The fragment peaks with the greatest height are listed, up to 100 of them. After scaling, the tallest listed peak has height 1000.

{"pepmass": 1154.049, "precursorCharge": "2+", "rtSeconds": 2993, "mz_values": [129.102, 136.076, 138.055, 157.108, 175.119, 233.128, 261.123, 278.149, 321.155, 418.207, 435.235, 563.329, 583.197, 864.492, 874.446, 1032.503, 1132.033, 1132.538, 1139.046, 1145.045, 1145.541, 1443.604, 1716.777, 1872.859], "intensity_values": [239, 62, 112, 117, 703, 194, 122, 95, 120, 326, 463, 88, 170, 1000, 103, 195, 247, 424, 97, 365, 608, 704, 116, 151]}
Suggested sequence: GGETSEMYLIQPDTSIKPYR and a sodium ion in place of a proton (+21.982 Da), position not fixed by the fragments - 40%
Measured neutral mass: 2306.083 Da
Matched peaks:
y(1) 175.119
y(3) 435.235
y(4) 563.329
y(7) 864.492
b(6) 583.197
b(13) 1443.604
b(17) 1872.859
y(1)-H2O 157.108
y(2)-NH3 321.155
y(3)-NH3 418.207
parent-H2O^2 1145.045
parent-NH3^2 1145.541
int PY-CO 233.128
int PY 261.123
immonium Y 136.076

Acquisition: The sample was taken from Mus musculus. The sample: strain: CD1; material: plasma; extract: heparin-bound fraction; health: normal pancreas. Enzyme: trypsin. The instrument was Q Exactive.